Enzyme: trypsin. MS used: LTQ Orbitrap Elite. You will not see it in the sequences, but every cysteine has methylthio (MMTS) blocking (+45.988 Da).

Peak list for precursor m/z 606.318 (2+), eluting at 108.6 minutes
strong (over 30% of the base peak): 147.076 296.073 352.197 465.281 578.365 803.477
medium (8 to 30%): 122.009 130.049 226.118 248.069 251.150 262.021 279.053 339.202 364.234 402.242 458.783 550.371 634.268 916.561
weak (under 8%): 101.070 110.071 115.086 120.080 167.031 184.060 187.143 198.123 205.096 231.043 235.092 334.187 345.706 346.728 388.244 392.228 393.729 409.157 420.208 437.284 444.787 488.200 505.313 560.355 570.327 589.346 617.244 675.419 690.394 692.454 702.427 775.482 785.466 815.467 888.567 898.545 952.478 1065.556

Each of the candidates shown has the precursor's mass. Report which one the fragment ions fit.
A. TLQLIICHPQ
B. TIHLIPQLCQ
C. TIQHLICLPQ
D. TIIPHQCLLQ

Option B, TIHLIPQLCQ. A count of matched b and y ions gives 2 for A, 13 for B, 2 for C and 5 for D.

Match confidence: high, 99%
Fragment assignments:
mz,ion
101.070,imm Q
110.071,imm H
130.049,y1-NH3
147.076,y1
187.143,a2
198.123,int PQ-CO
226.118,int PQ
251.150,int IH
296.073,y2
334.187,b3-H2O
339.202,int IPQ
352.197,b3
364.234,int IHL
393.729,b7-NH3(2+)
402.242,b7(2+)
409.157,y3
437.284,a4
458.783,b8(2+)
465.281,b4
488.200,int PQLC
550.371,a5
560.355,b5-H2O
578.365,b5
617.244,y5-NH3
634.268,y5
675.419,b6
775.482,a7
785.466,b7-H2O
803.477,b7
888.567,a8
898.545,b8-H2O
916.561,b8
1065.556,b9